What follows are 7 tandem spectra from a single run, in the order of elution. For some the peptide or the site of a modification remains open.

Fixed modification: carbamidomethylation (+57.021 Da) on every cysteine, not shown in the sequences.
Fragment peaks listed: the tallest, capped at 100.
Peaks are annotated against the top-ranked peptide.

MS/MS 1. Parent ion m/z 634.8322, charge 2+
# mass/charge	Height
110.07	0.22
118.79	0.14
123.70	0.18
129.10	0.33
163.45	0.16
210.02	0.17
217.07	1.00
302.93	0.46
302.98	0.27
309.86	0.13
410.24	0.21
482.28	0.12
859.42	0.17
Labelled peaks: 859.42 [y(6)], 410.24 [b(4)], 110.07 [Imm-H]
Possible sequences:
1. KPPSHWITM(ox)R [doubtful, 30%]
2. something unlisted [leaning, 70%]

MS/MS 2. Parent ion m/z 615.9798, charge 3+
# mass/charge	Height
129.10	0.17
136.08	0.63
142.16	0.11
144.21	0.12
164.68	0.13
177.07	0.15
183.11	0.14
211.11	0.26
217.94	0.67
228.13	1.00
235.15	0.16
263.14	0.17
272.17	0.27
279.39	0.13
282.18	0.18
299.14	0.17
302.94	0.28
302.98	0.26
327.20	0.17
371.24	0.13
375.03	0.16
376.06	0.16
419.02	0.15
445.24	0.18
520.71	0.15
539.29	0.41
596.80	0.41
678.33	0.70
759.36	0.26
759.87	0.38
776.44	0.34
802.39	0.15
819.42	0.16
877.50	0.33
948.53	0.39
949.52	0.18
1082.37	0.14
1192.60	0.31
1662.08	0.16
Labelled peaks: nothing assigned
Possible sequences: unidentified

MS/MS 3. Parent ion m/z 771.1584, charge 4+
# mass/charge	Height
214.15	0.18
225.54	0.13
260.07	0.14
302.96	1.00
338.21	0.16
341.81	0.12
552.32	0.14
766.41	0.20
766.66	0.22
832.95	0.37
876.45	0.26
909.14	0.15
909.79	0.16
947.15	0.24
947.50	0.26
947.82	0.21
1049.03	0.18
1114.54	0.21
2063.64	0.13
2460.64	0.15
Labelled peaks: nothing assigned
Possible sequences: no peptide assigned

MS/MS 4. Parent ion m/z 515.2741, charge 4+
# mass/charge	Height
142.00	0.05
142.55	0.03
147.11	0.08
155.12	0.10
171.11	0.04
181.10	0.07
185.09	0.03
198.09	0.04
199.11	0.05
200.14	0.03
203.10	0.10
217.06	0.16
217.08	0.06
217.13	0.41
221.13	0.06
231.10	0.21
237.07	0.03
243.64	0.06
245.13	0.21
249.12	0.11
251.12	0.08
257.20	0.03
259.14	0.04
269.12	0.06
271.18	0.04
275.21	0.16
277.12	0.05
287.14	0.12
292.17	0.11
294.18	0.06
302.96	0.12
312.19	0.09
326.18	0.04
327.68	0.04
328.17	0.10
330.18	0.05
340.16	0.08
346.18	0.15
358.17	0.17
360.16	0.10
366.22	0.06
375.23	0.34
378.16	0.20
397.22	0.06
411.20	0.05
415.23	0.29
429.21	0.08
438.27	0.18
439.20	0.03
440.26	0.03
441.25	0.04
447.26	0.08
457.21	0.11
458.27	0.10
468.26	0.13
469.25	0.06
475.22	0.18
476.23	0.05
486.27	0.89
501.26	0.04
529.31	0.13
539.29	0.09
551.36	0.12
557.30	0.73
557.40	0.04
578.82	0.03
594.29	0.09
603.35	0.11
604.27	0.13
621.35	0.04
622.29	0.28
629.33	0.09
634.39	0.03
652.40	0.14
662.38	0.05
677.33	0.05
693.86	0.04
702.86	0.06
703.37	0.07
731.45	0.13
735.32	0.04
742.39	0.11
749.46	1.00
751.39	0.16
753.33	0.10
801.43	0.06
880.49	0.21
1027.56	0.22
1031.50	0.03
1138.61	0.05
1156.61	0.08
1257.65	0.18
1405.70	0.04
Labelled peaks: nothing assigned
Possible sequences: no peptide assigned

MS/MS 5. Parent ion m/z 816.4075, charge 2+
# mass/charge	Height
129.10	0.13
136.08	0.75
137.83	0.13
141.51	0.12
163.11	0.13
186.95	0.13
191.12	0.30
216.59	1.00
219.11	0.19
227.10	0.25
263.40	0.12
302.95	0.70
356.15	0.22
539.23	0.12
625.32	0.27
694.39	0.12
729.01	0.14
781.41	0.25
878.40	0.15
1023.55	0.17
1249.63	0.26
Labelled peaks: nothing assigned
Possible sequences: unidentified

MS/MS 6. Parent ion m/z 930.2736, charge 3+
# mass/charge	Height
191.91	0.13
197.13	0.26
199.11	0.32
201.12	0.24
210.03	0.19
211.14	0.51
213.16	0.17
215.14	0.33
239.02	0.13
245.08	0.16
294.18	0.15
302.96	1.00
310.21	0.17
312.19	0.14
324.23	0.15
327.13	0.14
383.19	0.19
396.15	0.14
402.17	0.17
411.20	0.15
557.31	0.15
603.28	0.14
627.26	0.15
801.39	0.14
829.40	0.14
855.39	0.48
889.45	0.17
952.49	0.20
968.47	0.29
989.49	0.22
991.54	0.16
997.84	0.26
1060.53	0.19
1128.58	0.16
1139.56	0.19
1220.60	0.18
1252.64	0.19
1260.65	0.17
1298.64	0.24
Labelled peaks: nothing assigned
Possible sequences: no reliable match

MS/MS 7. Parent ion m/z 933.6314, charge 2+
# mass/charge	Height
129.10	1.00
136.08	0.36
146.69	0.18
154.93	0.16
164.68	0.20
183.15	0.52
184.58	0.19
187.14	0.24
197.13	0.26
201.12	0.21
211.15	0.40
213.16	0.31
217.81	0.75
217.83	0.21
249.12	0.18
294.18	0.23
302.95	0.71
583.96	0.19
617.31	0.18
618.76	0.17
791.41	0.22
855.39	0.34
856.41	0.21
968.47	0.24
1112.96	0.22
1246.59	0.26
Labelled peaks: nothing assigned
Possible sequences: no confident match

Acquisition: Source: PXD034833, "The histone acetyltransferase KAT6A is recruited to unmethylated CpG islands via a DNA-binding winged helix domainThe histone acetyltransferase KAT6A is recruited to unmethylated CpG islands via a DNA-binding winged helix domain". Source organism: Homo sapiens. Sample conditions: strain: HEK293; material: cells; extract: FLAG immunoprecipitation. The digestion used trypsin. Mass spectrometer: Q Exactive HF. Fragmentation method: HCD.